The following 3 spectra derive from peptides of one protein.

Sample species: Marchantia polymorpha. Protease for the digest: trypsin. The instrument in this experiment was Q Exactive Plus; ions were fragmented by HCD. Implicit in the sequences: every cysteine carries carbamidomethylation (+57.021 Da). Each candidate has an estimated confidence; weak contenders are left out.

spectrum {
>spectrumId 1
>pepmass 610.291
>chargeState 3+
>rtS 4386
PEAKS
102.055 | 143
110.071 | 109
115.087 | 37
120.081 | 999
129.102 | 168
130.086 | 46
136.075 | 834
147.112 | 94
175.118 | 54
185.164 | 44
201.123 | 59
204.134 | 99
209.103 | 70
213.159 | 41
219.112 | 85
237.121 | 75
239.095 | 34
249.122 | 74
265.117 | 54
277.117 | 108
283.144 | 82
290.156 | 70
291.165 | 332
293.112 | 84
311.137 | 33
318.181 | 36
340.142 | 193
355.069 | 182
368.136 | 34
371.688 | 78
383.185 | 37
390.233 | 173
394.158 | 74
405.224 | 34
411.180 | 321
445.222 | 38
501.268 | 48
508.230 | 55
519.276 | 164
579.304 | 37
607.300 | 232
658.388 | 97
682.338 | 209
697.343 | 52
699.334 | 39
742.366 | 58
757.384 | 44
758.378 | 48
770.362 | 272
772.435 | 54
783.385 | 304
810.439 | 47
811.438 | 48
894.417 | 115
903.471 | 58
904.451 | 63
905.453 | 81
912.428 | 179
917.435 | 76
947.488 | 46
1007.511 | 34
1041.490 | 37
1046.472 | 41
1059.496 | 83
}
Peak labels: imm. E = 102.055 | imm. H = 110.071 | imm. F = 120.081 | y1-18 = 129.102 | y1-17 = 130.086 | imm. Y = 136.075 | y1 = 147.112 | y2 = 204.134 | HA internal = 209.103 | TY-28 internal = 237.121 | FE-28 internal = 249.122 | TY internal = 265.117 | FE internal = 277.117 | YF-28 internal = 283.144 | y3 = 291.165 | YE internal = 293.112 | YF internal = 311.137 | b3 = 340.142 | a4 = 383.185 | y4 = 390.233 | ETY internal = 394.158 | HAPV internal = 405.224 | b4 = 411.180 | y5-18 = 501.268 | b5 = 508.230 | y5 = 519.276 | a6 = 579.304 | b6 = 607.300 | y6 = 682.338 | a7 = 742.366 | b7 = 770.362 | y7 = 783.385 | y8-18 = 894.417 | y8 = 912.428 | b8 = 917.435 | y9-18 = 1041.490 | b9 = 1046.472 | y9 = 1059.496
Suggested sequence: AMHAPVYFETYEVSGK (99%)

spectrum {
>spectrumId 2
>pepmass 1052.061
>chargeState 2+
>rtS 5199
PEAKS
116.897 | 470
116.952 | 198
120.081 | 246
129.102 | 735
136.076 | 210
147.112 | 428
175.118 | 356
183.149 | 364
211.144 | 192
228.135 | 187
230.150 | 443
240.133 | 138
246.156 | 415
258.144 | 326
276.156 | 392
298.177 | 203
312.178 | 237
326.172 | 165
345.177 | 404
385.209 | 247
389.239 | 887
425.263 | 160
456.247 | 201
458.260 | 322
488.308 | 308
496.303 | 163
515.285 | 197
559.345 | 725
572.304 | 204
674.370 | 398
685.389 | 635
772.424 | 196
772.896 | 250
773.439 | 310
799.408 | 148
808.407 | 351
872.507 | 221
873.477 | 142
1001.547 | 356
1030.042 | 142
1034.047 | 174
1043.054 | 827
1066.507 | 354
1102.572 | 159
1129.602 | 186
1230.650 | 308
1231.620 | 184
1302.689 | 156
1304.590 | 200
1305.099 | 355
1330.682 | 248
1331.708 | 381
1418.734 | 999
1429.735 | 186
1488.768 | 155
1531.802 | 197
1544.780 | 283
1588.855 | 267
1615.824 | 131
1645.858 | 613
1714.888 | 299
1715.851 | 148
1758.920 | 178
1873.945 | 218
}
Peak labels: y1-18 = 129.102 | y1 = 147.112 | LGG internal = 228.135 | b2 = 230.150 | y2-18 = 258.144 | y2 = 276.156 | b3 = 345.177 | VVDA internal = 385.209 | y3 = 389.239 | QEVV internal = 456.247 | b4 = 458.260 | y4 = 488.308 | b5 = 515.285 | y5 = 559.345 | b6 = 572.304 | y6 = 674.370 | b7 = 685.389 | b8 = 772.424 | b15^2 = 772.896 | y7 = 773.439 | b16-18^2 = 799.408 | b16^2 = 808.407 | y8 = 872.507 | b9 = 873.477 | y9 = 1001.547 | p-18^2 = 1043.054 | b11 = 1102.572 | y10 = 1129.602 | y11 = 1230.650 | b12 = 1231.620 | a13 = 1302.689 | b13 = 1330.682 | y12 = 1331.708 | y13 = 1418.734 | b14 = 1429.735 | y14 = 1531.802 | b15 = 1544.780 | y15 = 1588.855 | b16 = 1615.824 | y16 = 1645.858 | b17 = 1714.888 | y17 = 1758.920 | y18 = 1873.945
Suggested sequence: TKDLGGLSTTQEVVDAVLEK (99%)

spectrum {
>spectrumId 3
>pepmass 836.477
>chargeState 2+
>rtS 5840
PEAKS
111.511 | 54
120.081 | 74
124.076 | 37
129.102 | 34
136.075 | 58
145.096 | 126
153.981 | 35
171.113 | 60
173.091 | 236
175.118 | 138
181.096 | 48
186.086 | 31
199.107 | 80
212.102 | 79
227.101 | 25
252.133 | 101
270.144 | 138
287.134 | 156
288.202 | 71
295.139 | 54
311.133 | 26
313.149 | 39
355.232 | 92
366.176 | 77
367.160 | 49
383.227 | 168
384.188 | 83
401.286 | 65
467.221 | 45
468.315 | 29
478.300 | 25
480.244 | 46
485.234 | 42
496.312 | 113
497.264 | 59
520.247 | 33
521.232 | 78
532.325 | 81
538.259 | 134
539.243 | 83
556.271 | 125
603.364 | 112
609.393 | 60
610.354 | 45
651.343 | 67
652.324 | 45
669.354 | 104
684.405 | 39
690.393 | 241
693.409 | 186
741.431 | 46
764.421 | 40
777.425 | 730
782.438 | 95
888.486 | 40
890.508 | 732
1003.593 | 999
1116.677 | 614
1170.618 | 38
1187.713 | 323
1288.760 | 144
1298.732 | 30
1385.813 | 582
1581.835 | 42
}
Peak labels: a2 = 145.096 | PT-28 internal = 171.113 | b2 = 173.091 | y1 = 175.118 | PT-18 internal = 181.096 | AN internal = 186.086 | PT internal = 199.107 | NP internal = 212.102 | PTA-18 internal = 252.133 | PTA internal = 270.144 | b3 = 287.134 | y2 = 288.202 | NPT-18 internal = 295.139 | NPT internal = 313.149 | b4-18 = 366.176 | b4-17 = 367.160 | PTAI internal = 383.227 | b4 = 384.188 | y3 = 401.286 | b5-18 = 467.221 | b5 = 485.234 | PTAIL internal = 496.312 | y4 = 532.325 | b6-18 = 538.259 | b6-17 = 539.243 | b6 = 556.271 | y5 = 603.364 | PTAILL internal = 609.393 | b7-18 = 651.343 | b7-17 = 652.324 | b7 = 669.354 | y13-18^2 = 684.405 | y6 = 690.393 | y13^2 = 693.409 | y14-18^2 = 741.431 | b8-18 = 764.421 | y7 = 777.425 | b8 = 782.438 | y8 = 890.508 | y9 = 1003.593 | y10 = 1116.677 | y11 = 1187.713 | y12 = 1288.760 | y13 = 1385.813
Suggested sequence: TANPTAILLSSAMLLR (99%)

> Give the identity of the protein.
Isopropylmalate dehydrogenase-like domain-containing protein (AXG93_1913s1520, A0A176WIK8).

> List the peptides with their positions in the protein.
AMHAPVYFETYEVSGK (84-99), TANPTAILLSSAMLLR (327-342), TKDLGGLSTTQEVVDAVLEK (368-387).

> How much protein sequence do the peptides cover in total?
Coverage by residue: 52 of 390 (13%).